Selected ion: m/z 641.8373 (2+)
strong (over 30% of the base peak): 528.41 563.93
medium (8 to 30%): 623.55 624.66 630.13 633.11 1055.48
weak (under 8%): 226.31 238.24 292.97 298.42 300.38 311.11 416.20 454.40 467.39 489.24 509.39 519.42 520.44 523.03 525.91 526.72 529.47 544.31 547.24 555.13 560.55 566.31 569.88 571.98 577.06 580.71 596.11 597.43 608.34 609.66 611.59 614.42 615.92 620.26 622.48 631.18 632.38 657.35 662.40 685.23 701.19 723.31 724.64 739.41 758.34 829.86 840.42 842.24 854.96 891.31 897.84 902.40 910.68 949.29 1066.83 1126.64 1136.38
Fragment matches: 544.31 y4+ | 657.35 y5+ +L | 758.34 y6+ +T | 1055.48 y9+ +PEA | 528.41 y9++ | 1126.64 y10+ +A | 563.93 y10++ | 739.41 b8+ | 902.40 b9+ +Y | 1136.38 b11+ +AY | 608.34 b7-H2O+ | 633.11 prec-H2O++
Top hit: GVAPEATLYAYK, probability 0.99
Mods: none; Monoisotopic mass: 1281.6605 Da; Matched intensity: 57%; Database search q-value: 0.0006; Precursor neutral mass: 1281.660 Da

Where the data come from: The sample under study is from Verticillium longisporum. Experimental condition: strain: Vl43; material: culture supernatant (exoproteome); medium: simulated xylem medium; time: 4 days in test medium after 4 days pre-culture. Enzymatic digestion was performed using trypsin. How were the spectra acquired? On LTQ Orbitrap Velos, using CID. Fragments were measured at unit resolution, so match them within 0.5 m/z.